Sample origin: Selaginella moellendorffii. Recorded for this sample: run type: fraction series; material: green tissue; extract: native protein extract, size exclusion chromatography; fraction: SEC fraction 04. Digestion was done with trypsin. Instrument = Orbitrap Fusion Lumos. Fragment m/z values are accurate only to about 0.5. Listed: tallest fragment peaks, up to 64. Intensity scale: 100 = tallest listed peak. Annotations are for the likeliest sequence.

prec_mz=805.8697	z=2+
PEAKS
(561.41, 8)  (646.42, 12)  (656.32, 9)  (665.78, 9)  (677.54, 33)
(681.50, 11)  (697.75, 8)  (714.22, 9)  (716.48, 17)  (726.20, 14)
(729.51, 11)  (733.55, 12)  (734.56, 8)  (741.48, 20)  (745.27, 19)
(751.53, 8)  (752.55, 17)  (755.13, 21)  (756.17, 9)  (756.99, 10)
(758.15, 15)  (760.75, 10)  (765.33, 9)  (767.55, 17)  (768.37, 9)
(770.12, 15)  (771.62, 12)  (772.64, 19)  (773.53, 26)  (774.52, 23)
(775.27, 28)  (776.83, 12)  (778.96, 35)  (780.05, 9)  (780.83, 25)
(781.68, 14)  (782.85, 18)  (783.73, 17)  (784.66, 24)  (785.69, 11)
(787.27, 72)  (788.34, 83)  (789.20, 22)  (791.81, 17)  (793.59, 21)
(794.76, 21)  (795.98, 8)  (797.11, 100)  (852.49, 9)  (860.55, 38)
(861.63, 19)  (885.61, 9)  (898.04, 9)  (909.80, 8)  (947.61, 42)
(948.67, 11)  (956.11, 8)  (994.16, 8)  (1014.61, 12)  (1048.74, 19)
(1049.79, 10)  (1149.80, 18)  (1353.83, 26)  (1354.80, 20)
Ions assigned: y5 (561.41) | b6-H2O (646.42) | b7-H2O (733.55) | b7 (751.53) | p-H2O 2+ (797.11) | y8 (860.55) | y8 13C (861.63) | y9 (947.61) | y9 13C (948.67) | y10 (1048.74) | y10 13C (1049.79) | y11 (1149.80)
Leading candidate: YVAQTTSPSDGDDVR (prob. 0.90)
Chemical formula: C66H103N19O28; Error: +1.8 ppm; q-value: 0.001; Measured neutral mass: 1609.725 Da; Residues the ladder does not order: Y1-Q4, P8-D10, G11-R15